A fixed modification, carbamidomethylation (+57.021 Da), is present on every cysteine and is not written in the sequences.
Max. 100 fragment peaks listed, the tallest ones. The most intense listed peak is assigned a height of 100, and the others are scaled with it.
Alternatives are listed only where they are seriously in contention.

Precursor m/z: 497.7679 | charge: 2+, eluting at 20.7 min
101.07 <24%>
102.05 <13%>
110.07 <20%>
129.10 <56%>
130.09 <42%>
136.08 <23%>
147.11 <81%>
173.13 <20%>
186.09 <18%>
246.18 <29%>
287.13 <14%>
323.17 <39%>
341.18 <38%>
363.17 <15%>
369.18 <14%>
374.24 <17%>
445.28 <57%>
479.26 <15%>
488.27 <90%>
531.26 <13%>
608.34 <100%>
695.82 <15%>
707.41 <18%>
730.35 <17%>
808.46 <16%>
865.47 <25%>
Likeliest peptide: QGTVYAQVK via the M+1 peak [probable, 90%]
Elemental formula: C44H72N12O14
Intensity explained: 81%
Peaks accounted for: y1 (147.11), y2 (246.18), y3 (374.24), y4 (445.28), y5 (608.34), y6 (707.41), y7 (808.46), y8 (865.47), b2 (186.09), b3 (287.13), y1-H2O (129.10), y1-NH3 (130.09), b4-NH3 (369.18), b5-H2O (531.26), b7-H2O (730.35), a1 (101.07), p-H2O 2+ (488.27), int. YAQ (363.17), Y immonium (136.08)

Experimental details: Sample: Homo sapiens. Enzymatic digestion was performed using trypsin. The peptide ions were fragmented by HCD.